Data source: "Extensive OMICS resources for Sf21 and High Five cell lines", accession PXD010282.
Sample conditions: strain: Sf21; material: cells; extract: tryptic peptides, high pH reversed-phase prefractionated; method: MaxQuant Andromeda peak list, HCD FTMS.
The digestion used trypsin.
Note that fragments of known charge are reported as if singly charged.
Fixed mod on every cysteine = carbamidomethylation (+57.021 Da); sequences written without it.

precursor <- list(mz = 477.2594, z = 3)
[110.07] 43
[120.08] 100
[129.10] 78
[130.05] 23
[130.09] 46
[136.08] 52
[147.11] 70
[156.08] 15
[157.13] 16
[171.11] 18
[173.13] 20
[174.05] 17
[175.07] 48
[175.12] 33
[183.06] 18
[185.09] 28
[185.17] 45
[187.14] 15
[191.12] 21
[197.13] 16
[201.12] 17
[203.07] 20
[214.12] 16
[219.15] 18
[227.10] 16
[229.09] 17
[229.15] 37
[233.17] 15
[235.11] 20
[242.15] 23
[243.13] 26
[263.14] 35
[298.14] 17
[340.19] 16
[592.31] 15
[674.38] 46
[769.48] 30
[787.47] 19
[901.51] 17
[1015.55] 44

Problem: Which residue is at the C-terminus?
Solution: The residue is lysine (K).

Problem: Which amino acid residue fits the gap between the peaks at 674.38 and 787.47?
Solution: gap=113.09; residue=leucine or isoleucine (L/I); residue mass=113.08

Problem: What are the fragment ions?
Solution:
| m/z | ion |
|---|---|
| 147.11 | y1+ |
| 674.38 | y5+ |
| 787.47 | y6+ |
| 901.51 | y7+ |
| 1015.55 | y8+ |
| 203.07 | b2+ |
| 129.10 | y1-H2O+ |
| 130.09 | y1-NH3+ |
| 298.14 | b3-H2O+ |
| 175.07 | a2+ |

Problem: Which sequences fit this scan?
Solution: DSLVNNLEELRK
How sure: near certain, 99%